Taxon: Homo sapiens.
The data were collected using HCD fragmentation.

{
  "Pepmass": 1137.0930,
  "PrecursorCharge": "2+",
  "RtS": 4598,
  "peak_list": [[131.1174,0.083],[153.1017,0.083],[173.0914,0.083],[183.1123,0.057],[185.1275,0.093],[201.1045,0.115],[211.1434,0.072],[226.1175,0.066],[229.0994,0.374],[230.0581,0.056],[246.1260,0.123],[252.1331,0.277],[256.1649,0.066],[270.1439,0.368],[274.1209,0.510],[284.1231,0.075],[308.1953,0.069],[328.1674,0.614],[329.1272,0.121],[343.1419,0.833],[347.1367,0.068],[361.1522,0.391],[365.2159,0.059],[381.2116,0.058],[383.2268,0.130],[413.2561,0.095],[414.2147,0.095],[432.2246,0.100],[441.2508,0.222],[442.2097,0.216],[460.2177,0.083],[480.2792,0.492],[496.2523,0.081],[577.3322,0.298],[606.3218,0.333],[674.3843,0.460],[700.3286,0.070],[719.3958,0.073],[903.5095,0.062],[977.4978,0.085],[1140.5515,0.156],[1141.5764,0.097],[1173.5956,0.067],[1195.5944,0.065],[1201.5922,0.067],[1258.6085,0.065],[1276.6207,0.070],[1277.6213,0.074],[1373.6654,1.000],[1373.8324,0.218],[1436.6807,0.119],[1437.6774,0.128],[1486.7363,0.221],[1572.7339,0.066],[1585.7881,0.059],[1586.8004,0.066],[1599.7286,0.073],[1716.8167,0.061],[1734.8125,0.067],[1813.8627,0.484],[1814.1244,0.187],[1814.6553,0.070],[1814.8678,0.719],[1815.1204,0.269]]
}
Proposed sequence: LC[Carbamidomethyl]SVPMVIPGRPEYPPPPLGP
Est. probability: 85%
Alternative assignments: something unlisted, probability 15%
Mods: carbamidomethylation on C2; Intensity explained: 40%; Bonds covered: 8 of 20; From protein: Fibrillin-1 (FBN1, P35555); Precursor neutral mass: 2272.171 Da
Peak assignments: y2 173.0914, a2 246.1260, b2 274.1209, internal PPL 308.1953, internal VPM 328.1674, internal C[Carbamidomethyl]SV-H2O 329.1272, b3-H2O 343.1419, internal C[Carbamidomethyl]SV 347.1367, b3 361.1522, y4-H2O 365.2159, y4 383.2268, a4 432.2246, internal PMVI 441.2508, b4-H2O 442.2097, b4 460.2177, y5 480.2792, y6 577.3322, y7 674.3843